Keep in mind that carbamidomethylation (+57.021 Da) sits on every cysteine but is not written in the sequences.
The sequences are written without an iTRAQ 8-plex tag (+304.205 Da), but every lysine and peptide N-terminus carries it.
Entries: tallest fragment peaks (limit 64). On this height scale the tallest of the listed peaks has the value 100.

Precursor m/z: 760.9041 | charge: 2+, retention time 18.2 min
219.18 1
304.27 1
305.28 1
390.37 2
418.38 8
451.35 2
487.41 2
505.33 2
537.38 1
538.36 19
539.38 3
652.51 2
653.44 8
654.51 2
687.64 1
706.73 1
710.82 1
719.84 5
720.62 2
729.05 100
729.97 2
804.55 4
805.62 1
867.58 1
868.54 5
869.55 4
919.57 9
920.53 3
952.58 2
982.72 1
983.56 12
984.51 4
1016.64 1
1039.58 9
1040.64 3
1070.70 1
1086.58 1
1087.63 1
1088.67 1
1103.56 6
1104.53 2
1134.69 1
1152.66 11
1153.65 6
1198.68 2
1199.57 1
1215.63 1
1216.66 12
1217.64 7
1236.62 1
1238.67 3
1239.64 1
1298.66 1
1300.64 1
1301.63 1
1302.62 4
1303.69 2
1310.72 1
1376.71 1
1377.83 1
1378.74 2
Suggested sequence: LSM[Oxidation]TDDSK, near certain
Mods: oxidation on M3 | Chemical formula: C49[13C]14H109N15[15N]2O23S | Theoretical neutral mass: 1519.8013 Da | Matched intensity: 26% | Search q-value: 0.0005 | Source protein: Dual E2 ubiquitin-conjugating enzyme/E3 ubiquitin-protein ligase BIRC6 (Birc6, A0A0G2JZ53) | Measured neutral mass: 1519.794 Da
What each peak is: 390.37 a1; 418.38 b1; 451.35 y1; 505.33 b2; 538.36 y2; 539.38 y2 iso1; 652.51 b3; 653.44 y3; 654.51 y3 iso1; 868.54 b5; 983.56 b6; 984.51 b6 iso1; 1103.56 y7; 1104.53 y7 iso1

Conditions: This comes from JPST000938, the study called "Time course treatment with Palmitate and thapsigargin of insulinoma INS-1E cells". Sample organism: Rattus rattus. Digestion of the proteins employed trypsin. Instrument = LTQ Orbitrap Velos; fragmentation = CID. MS2 resolution: low (0.5 m/z tolerance).